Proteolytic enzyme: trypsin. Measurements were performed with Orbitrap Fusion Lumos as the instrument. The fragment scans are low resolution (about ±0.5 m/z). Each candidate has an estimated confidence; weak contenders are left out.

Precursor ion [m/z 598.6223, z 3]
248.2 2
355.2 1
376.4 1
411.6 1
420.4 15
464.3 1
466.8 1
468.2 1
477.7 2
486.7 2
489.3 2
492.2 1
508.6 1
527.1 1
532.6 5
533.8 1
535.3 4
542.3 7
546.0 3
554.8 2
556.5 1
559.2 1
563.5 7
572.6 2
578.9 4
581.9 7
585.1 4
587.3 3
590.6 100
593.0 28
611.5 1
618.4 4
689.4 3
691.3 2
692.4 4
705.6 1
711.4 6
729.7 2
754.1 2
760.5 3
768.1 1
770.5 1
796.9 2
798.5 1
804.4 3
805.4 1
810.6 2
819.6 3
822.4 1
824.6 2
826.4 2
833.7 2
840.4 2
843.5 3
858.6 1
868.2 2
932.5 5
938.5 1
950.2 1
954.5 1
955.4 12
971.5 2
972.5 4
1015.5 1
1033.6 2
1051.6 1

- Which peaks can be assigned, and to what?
  590.6 y9-H2O^2, 593.0 p-H2O^3, 420.4 y6^2, 955.4 b8, 542.3 y8^2, 711.4 b6, 819.6 y13^2, 477.7 y7^2, 754.1 b12^2

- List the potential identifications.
  RVENPDEDHEERIR
Reliability: firm

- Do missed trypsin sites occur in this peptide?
  2, on the C-terminal side of R1 and R12.

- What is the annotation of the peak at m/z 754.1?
  The peak at m/z 754.1 is the ion b12^2, which here means the first 12 residues (RVENPDEDHEER), charge 2+.

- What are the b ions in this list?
  b6, b8 and b12.